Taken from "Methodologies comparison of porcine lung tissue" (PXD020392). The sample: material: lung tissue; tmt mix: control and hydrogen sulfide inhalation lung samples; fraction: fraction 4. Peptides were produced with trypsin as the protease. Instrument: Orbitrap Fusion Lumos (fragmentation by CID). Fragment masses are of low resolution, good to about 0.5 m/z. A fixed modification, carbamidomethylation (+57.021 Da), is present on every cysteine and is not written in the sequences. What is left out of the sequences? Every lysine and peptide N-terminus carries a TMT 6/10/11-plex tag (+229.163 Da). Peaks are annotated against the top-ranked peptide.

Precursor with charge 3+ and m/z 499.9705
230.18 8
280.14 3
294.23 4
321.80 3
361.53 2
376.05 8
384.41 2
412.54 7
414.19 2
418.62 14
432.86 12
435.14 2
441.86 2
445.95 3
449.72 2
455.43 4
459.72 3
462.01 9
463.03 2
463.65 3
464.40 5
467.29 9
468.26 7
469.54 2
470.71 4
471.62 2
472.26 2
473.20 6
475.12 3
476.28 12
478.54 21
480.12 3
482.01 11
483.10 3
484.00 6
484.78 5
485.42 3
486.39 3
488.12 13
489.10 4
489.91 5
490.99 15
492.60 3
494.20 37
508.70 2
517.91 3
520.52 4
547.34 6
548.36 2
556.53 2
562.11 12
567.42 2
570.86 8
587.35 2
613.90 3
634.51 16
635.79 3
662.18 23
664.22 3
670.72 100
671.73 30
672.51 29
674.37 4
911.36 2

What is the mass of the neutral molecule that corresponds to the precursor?
First m/z − 1.00728, then × 3: 1496.890 Da.

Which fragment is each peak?
376.05 = y1 +K; 547.34 = y3 +GN; 634.51 = y4 +S; 911.36 = y6 +YN; 587.35 = b1 +K; 432.86 = b3^2 +YN; 476.28 = b4^2 +S; 562.11 = b6^2 +GN; 472.26 = y2-H2O; 473.20 = y2-NH3; 467.29 = b4-H2O^2; 494.20 = prec-H2O^3; 548.36 = y3 M+1

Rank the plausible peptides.
KYNSGNK
Est. probability: 0.98
Next best: none